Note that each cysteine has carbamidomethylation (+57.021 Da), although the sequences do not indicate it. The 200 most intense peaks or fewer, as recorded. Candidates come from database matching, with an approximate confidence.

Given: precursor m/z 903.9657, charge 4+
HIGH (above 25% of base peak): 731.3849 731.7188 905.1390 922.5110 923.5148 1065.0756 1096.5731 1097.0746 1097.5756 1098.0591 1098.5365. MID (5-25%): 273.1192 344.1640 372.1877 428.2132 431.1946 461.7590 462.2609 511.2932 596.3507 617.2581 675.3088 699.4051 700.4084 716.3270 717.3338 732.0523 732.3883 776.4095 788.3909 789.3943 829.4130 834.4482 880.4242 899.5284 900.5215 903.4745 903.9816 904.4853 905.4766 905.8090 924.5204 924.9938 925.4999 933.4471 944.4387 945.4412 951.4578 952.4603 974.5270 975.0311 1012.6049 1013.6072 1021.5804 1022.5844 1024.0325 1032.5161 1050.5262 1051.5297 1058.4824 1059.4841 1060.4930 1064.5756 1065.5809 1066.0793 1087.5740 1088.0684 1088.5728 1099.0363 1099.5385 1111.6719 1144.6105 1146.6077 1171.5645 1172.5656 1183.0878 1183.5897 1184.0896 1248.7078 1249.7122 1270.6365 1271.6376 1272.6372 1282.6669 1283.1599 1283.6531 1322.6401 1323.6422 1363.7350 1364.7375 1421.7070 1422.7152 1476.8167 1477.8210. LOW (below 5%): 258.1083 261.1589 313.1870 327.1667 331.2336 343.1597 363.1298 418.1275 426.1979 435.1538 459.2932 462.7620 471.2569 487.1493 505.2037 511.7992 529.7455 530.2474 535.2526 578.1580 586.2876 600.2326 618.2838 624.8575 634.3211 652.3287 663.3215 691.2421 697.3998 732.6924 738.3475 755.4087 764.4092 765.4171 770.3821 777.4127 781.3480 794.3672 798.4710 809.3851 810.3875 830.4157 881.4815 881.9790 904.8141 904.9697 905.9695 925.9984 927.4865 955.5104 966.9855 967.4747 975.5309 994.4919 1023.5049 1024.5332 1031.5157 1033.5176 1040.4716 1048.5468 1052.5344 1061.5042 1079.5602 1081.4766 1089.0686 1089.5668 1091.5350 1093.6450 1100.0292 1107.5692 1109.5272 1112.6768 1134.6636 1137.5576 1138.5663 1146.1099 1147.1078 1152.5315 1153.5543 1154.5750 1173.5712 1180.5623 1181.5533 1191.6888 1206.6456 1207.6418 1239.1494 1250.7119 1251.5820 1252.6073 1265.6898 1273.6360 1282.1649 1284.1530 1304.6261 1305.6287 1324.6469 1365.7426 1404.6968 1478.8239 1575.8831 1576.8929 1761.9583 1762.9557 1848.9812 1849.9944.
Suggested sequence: AVAADGW(+3.99)LYVSGQVPM(+15.99)VSGEVIDGGIVPQTHQAIK (confidence 85%)
Theoretical neutral mass: 3611.8294 Da; Precursor mass error: +1.2 ppm; Source protein: Endoribonuclease (H16_B1208, Q0K1X6); Location: 24-58; Observed mass: 3611.834 Da
Labelled peaks: y(3) = 331.23, y(4) = 459.29, y(5) = 596.35, y(6) = 697.40, y(8) = 922.51, y(8)^2+ = 461.76, y(9) = 1021.58, y(9)^2+ = 511.29, y(10) = 1134.66, y(11) = 1191.69, y(12) = 1248.71, y(12)^2+ = 624.86, y(13) = 1363.74, y(14) = 1476.82, y(15) = 1575.88, y(17) = 1761.96, y(17)^2+ = 881.48, y(18) = 1848.98, y(18)^2+ = 924.99, y(19)^2+ = 974.53, y(21)^2+ = 1096.57, y(21)^3+ = 731.38, y(22)^2+ = 1146.11, y(22)^3+ = 764.41, y(25)^2+ = 1282.16, b(4) = 313.19, b(5) = 428.21, b(7) = 675.31, b(8) = 788.39, b(9) = 951.46, b(10) = 1050.53, b(11) = 1137.56, b(13) = 1322.64, b(14) = 1421.71, y(21)-64^2+ = 1064.58, y(21)-18^2+ = 1087.57, y(21)-17^2+ = 1088.07, b(8)-18 = 770.38, b(9)-18 = 933.45, b(10)-18 = 1032.52, b(13)-18 = 1304.63, int AAD = 258.11, int SGQ = 273.12, int PQT = 327.17, int IDGG = 343.16, int VPM(+15.99) = 344.16, int DGW(+3.99) = 363.13, int VSGQ = 372.19, int PM(+15.99)VS = 431.19, int PM(+15.99)VSGE = 617.26, int PQTHQA = 663.32, y(8)^2+ iso1 = 462.26, y(8)^2+ iso2 = 462.76, y(9)^2+ iso1 = 511.80, y(21)^3+ iso1 = 731.72, y(21)^3+ iso2 = 732.05, y(21)^3+ iso3 = 732.39, b(8) iso1 = 789.39, y(17)^2+ iso1 = 881.98, y(8) iso1 = 923.51, y(8) iso2 = 924.52, y(18)^2+ iso1 = 925.50, y(18)^2+ iso2 = 926.00, b(9) iso1 = 952.46, y(19)^2+ iso1 = 975.03, y(19)^2+ iso2 = 975.53, y(9) iso1 = 1022.58, b(10)-18 iso1 = 1033.52, b(10) iso1 = 1051.53, b(10) iso2 = 1052.53, y(21)-64^2+ iso1 = 1065.08, y(21)-64^2+ iso2 = 1065.58, y(21)-64^2+ iso3 = 1066.08, y(21)-17^2+ iso1 = 1088.57, y(21)-17^2+ iso2 = 1089.07, y(21)-17^2+ iso3 = 1089.57, y(21)^2+ iso1 = 1097.07, y(21)^2+ iso2 = 1097.58, b(11) iso1 = 1138.57, y(22)^2+ iso1 = 1146.61, y(22)^2+ iso2 = 1147.11, y(12) iso1 = 1249.71, y(12) iso2 = 1250.71, y(25)^2+ iso1 = 1282.67, y(25)^2+ iso2 = 1283.16, y(25)^2+ iso3 = 1283.65, b(13)-18 iso1 = 1305.63, b(13) iso1 = 1323.64, b(13) iso2 = 1324.65, y(13) iso1 = 1364.74, y(13) iso2 = 1365.74, b(14) iso1 = 1422.72, y(14) iso1 = 1477.82, y(14) iso2 = 1478.82, y(15) iso1 = 1576.89, y(17) iso1 = 1762.96, y(18) iso1 = 1849.99

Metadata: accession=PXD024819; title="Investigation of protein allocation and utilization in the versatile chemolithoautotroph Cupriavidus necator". The biological source of the sample is Cupriavidus necator H16. Conditions of this sample: strain: H16 (DSM 428); genome: GCA_000009285.2; material: whole cells; setting: chemostat steady state; medium: minimal medium, ammonium limitation (fructose carbon source); dilution rate: 0.25 per hour. enzyme=trypsin. Instrument: Q Exactive HF; fragmentation: HCD.